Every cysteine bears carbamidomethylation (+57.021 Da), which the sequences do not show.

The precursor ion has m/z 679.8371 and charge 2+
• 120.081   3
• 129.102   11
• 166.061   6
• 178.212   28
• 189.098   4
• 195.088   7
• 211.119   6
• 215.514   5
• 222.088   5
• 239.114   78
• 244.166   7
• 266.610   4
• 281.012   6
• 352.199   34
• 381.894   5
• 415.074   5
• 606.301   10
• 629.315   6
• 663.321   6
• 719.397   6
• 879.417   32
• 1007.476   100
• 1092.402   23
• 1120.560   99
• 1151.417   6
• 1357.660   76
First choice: THIQCIASICR (0.99)
Modifications: only the fixed ones | Theoretical neutral mass: 1357.6595 Da | Explained intensity: 63% | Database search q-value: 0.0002 | Observed mass: 1357.660 Da
Assignments: 1007.476 y8; 1120.560 y9; 239.114 b2; 352.199 b3; 879.417 y7; 606.301 y5; 211.119 a2; 629.315 y10++

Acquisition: Organisms in this study: Spodoptera frugiperda and Trichoplusia ni. Sample details: strain: High Five; material: cells; extract: tryptic peptides, high pH reversed-phase prefractionated; method: MaxQuant Andromeda peak list, HCD FTMS. The protease used was trypsin. The software merged each recognised isotope cluster into one peak at charge 1.